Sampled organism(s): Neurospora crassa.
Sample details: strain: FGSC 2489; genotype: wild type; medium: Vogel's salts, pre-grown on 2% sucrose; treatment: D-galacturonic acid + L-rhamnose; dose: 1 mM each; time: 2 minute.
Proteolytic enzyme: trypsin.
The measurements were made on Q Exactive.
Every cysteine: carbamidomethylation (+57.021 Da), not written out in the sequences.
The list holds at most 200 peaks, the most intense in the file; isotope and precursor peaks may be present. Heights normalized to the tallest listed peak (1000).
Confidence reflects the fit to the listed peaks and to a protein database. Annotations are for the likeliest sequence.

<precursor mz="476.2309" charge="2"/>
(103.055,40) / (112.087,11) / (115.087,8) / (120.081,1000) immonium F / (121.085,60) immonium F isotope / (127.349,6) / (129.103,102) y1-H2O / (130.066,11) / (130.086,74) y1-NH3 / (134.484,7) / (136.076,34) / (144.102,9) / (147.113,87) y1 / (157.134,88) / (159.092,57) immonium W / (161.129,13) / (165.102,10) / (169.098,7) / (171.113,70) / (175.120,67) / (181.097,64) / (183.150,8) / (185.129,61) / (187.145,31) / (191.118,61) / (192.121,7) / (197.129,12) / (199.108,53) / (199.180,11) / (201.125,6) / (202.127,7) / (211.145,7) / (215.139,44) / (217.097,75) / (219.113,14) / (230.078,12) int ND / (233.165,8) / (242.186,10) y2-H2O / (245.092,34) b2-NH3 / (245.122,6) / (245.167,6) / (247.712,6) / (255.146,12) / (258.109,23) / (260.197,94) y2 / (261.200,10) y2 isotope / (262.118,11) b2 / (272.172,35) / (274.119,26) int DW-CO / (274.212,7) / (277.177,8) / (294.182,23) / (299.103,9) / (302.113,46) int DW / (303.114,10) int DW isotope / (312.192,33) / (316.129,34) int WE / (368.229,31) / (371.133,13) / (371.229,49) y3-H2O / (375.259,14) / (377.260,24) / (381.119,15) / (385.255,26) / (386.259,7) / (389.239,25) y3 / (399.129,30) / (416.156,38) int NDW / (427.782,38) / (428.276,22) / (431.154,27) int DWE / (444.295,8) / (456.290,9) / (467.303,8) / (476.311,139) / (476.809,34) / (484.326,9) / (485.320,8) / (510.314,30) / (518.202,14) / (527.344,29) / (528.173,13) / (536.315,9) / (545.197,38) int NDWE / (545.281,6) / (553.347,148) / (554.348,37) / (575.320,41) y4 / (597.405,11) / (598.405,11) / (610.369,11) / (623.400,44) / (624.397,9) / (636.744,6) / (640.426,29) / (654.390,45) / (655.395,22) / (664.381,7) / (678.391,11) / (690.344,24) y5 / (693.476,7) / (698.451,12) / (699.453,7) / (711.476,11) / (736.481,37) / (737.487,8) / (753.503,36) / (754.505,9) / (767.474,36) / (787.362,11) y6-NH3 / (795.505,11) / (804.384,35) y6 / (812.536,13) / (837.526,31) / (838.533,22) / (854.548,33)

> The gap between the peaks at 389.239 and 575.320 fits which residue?
Gap of 186.081 observed, consistent with residue mass 186.079 for tryptophan (W).

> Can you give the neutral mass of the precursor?
Neutral mass = 2 × (m/z − 1.00728) = 950.447 Da.

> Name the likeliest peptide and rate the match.
FNDWELK - very strong

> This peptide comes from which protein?
proline--tRNA ligase (NCU04449, Q7RWB7), residues 389 to 395.

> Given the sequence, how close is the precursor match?
The mass error is -2.7 ppm, as the calculated m/z is 476.2322.

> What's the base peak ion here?
The peak at m/z 120.081 is assigned to immonium F, which represents the immonium ion of phenylalanine.